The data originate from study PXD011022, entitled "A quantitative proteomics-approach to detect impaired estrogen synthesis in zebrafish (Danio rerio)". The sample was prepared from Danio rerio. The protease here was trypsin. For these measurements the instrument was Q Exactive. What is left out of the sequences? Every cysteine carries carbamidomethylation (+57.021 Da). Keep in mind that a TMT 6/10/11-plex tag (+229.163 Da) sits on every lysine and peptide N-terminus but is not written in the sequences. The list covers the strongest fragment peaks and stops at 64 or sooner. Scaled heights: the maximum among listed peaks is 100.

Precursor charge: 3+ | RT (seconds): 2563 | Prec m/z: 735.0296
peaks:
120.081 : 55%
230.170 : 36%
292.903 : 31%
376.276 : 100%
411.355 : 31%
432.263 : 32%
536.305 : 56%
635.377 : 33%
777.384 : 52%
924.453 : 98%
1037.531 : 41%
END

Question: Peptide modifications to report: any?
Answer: Modifications to report: none.

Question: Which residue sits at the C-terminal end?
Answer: K, lysine.

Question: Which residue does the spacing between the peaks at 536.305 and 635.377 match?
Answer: The two peaks differ by 99.072; this matches valine (V), residue mass 99.068.

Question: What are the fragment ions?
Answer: 120.081 -> immonium F, 230.170 -> cleaved tag, 376.276 -> y1, 432.263 -> b2, 536.305 -> y2, 635.377 -> y3, 777.384 -> b5, 924.453 -> b6, 1037.531 -> b7

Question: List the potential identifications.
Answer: TTEDTFLEDSAEVCK
P(correct): 99%
Could also be: -

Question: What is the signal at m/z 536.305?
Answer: The signal at m/z 536.305 is annotated y2: the last 2 residues (CK), charge 1+.

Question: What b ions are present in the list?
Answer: b2, b5, b6 and b7.

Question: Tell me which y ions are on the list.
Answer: y1, y2 and y3.